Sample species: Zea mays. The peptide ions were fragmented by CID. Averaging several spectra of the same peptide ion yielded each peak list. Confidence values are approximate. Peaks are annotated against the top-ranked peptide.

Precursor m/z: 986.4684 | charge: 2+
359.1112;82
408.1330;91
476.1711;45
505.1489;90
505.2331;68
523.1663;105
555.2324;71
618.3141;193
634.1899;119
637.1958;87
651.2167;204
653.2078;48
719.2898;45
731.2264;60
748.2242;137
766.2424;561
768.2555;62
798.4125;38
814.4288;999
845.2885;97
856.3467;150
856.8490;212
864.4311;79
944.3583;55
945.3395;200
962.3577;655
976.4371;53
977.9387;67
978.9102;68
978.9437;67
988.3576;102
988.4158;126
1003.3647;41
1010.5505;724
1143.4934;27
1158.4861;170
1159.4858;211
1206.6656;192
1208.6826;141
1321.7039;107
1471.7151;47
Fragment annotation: 359.11: int. NED, 408.13: b3, 505.15: b4-NH3, 505.23: y4, 618.31: y5, 634.19: b5-NH3, 651.22: b5, 748.22: b6-H2O, 766.24: b6, 814.43: y7, 845.29: b7-H2O, 864.43: y15++, 944.36: b8-H2O, 945.34: b8-NH3, 962.36: b8, 977.94: parent-NH3++, 1010.55: y9, 1158.49: b10, 1159.49: b10 13C, 1206.67: y11, 1321.70: y12
Top hit: EDYNEDPVPVPVLNDTR, 0.99
Theoretical neutral mass: 1970.9222 Da
Matched intensity: 76%
Backbone bonds with an ion: 8 of 16
Residues whose order the peaks leave open: E1-D2, N4-E5, P7-V8, P9-V10, P11-V12, N14-R17